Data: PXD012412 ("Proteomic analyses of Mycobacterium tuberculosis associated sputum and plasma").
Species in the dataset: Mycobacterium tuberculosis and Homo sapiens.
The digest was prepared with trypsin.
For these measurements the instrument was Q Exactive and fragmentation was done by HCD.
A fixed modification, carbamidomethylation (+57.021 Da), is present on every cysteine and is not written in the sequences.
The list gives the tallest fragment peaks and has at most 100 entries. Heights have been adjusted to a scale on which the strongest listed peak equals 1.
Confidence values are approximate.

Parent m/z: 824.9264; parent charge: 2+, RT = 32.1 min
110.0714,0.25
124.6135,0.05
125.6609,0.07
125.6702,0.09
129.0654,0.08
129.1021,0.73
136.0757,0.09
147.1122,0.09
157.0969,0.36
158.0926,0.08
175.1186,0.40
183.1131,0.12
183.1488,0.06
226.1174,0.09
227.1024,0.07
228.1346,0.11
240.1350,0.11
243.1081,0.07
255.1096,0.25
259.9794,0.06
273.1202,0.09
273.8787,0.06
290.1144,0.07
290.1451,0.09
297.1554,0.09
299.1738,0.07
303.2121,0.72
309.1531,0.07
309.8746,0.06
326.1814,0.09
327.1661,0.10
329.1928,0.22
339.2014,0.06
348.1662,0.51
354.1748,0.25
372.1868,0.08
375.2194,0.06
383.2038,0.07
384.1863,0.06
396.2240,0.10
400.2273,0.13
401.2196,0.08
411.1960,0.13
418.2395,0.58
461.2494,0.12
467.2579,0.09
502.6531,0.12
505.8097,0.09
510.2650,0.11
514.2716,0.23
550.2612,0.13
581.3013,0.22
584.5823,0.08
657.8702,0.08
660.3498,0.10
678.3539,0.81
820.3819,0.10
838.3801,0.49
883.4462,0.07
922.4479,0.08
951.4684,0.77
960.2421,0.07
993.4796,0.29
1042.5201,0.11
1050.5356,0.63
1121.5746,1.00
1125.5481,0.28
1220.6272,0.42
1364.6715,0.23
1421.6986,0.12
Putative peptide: GVAGGSVAVLCPYN(+0.98)RK
Estimated confidence: fair
Competing matches: GVAGGSVAVLCPYNR(+0.98)K (speculative)
The doubt is over which residue is modified.
From protein: Polymeric immunoglobulin receptor (PIGR, P01833); Residues: 361-376; Taxon: Homo sapiens
Assignments, assuming the first: y1 +K = 147.11 | y2 +R = 303.21 | y3 +N(+0.98) = 418.24 | y4 +Y = 581.30 | y5 +P = 678.35 | y6 +C = 838.38 | y7 +L = 951.47 | y8 +V = 1050.54 | y9 +A = 1121.57 | y10 +V = 1220.63 | y13 +GGS = 1421.70 | b2 +GV = 157.10 | b3 +A = 228.13 | y3-H2O = 400.23 | b6-H2O = 411.20 | b7-H2O = 510.27 | a2 = 129.10 | internal AG = 129.07 | internal AGGS = 273.12 | immonium Y = 136.08